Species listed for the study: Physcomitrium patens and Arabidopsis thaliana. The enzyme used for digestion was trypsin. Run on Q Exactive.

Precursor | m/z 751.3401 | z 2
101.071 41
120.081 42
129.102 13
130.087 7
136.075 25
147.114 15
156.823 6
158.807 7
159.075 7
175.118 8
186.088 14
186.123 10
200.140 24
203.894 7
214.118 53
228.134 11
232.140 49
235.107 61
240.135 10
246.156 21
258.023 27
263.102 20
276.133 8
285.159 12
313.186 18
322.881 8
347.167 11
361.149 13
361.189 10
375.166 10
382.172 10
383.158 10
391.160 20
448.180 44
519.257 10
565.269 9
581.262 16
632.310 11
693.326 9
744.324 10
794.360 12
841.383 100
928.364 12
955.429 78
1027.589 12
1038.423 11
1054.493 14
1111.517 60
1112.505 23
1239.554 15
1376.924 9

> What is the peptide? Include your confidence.
DFQGVNPYSFDGR
Probability: 0.99

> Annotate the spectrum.
101.071 → imm Q
120.081 → imm F
136.075 → imm Y
175.118 → y_1
186.088 → int(QG)
186.123 → int(VN-CO)
214.118 → int(VN)
232.140 → y_2
235.107 → a_2
263.102 → b_2
276.133 → int(FQ)
347.167 → y_3
375.166 → int(NPY)
391.160 → b_3
448.180 → b_4
581.262 → y_5
744.324 → y_6
841.383 → y_7
955.429 → y_8
1054.493 → y_9
1111.517 → y_10
1239.554 → y_11

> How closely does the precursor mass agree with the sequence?
Calc. m/z 751.3390, error +1.5 ppm.

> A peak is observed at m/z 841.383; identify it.
The annotation at m/z 841.383 is y_7, which stands for the last 7 residues (PYSFDGR), charge 1+.

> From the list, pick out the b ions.
b2, b3 and b4.

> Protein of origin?
Large ribosomal subunit protein uL5c (PHYPA_002810, A0A2K1L1W3, Physcomitrium patens), residues 182 to 194.